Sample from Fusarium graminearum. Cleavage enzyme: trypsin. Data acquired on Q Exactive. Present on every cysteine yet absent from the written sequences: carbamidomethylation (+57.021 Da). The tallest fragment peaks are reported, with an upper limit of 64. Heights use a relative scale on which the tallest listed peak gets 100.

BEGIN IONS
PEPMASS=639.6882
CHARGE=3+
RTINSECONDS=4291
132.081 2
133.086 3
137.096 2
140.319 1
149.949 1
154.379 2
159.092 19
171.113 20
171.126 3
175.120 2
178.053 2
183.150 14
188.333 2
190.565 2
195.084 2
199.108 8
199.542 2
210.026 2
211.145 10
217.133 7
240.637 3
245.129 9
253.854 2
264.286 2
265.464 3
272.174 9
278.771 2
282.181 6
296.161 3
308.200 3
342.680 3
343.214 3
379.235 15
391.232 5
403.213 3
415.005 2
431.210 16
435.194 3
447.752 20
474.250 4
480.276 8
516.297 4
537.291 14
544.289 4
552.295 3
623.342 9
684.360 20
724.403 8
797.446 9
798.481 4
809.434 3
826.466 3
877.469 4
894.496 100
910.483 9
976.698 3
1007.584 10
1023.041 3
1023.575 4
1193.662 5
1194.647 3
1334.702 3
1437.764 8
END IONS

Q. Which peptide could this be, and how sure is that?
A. TPPLAPFWIPLFGHAPR (99%)

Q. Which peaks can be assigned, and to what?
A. 159.092 = imm(W), 171.113 = a2, 175.120 = y1, 183.150 = int(PL-28), 199.108 = b2, 211.145 = int(PL), 217.133 = int(PF-28), 240.637 = y4^2+, 245.129 = int(PF), 272.174 = y2, 282.181 = int(PLA), 296.161 = b3, 308.200 = int(PPL), 342.680 = y6^2+, 343.214 = y3, 379.235 = int(PPLA), 391.232 = b4-18, 431.210 = int(PFW), 447.752 = y8^2+, 480.276 = b5, 537.291 = y5, 552.295 = int(PLFGH), 684.360 = y6, 724.403 = b7, 797.446 = y7, 877.469 = y8-17, 894.496 = y8, 910.483 = b8, 1007.584 = y9, 1023.575 = b9, 1193.662 = y10, 1437.764 = y12

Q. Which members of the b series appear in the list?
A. b2, b3, b5, b7, b8 and b9.

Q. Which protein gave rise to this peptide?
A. Uncharacterized protein (FUG_LOCUS562323, A0A2H3H9F8, Gibberella zeae), residues 55 to 71.